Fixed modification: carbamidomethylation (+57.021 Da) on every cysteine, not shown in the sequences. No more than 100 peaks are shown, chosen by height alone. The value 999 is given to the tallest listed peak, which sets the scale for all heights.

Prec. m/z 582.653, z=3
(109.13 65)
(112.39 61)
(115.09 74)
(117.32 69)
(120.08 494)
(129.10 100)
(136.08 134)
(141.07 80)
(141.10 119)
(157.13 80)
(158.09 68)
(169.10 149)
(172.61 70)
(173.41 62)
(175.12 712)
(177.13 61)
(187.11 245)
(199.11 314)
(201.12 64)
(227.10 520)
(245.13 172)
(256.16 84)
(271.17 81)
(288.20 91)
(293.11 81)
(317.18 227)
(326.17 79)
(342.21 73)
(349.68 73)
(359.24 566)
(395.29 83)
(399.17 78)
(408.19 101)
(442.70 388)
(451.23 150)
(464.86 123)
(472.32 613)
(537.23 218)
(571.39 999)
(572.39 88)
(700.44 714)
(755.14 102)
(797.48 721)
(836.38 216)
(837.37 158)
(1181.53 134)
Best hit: APFYEIDLPEVIALR (prob. 99%)
Modified residues: none | Formula: C83H128N18O23 | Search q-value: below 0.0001 | Observed mass: 1744.937 Da | Order not fixed by the main ion series: A1-P2, F3-D7
Matched peaks:
120.08: imm F
136.08: imm Y
141.10: a2
158.09: y1-NH3
169.10: b2
175.12: y1
199.11: int. PE-CO
227.10: int. PE
245.13: int. PF
271.17: y2-NH3
288.20: y2
293.11: int. YE
326.17: int. DLP
342.21: y3-NH3
359.24: y3
408.19: int. PFY
472.32: y4
537.23: int. PFYE
571.39: y5
572.39: y5 isotope
700.44: y6
797.48: y7
836.38: b7

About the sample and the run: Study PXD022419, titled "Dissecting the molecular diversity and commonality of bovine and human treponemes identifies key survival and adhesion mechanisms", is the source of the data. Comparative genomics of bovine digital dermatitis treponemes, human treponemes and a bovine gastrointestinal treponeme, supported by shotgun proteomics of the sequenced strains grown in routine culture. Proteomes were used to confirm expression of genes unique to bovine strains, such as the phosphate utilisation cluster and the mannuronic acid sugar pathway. Recorded for this sample: material: cell pellet. The protease here was trypsin. Data acquired on Q Exactive.